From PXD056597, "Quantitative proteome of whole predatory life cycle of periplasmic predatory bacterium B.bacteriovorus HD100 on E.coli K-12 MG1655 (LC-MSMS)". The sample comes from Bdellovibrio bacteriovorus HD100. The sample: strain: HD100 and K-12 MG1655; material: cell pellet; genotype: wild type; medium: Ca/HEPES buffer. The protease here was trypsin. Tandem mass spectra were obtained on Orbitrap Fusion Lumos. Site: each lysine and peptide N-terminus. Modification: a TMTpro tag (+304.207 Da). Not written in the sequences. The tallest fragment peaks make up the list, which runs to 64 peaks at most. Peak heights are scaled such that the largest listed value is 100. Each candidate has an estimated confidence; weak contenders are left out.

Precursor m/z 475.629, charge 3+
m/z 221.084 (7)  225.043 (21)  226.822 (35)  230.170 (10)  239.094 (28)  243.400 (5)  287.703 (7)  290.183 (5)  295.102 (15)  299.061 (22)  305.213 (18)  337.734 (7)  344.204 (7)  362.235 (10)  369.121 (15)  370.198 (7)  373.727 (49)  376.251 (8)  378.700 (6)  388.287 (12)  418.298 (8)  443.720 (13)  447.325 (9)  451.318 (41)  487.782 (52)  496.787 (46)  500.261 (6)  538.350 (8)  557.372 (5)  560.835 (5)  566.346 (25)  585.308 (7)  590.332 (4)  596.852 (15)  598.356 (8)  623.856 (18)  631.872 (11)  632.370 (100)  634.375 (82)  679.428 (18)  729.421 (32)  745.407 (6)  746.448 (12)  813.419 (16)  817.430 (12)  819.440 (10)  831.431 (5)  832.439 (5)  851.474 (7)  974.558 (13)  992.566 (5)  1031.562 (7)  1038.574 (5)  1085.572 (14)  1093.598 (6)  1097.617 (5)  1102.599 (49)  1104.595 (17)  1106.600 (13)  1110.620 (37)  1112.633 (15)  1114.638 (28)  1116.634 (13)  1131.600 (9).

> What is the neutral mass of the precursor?
Mass (neutral) 1423.865 Da, computed as (m/z − 1.00728) × 3.

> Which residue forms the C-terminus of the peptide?
Lysine, K.

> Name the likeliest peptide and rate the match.
LRGDLDK [95%]

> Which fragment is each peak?
287.703	b(2)^2+
305.213	tag ion
373.727	b(4)^2+
418.298	b(1)
451.318	y(1)
487.782	b(6)^2+
557.372	b(2)-NH3
566.346	y(2)
679.428	y(3)
729.421	b(4)-NH3
746.448	b(4)
851.474	y(5)
974.558	b(6)

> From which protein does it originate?
TIGR03545 family protein (Bd2946, Q6MJ40), residues 593 to 599.

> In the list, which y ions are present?
y1, y2, y3 and y5.

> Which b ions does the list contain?
b1, b2, b4 and b6.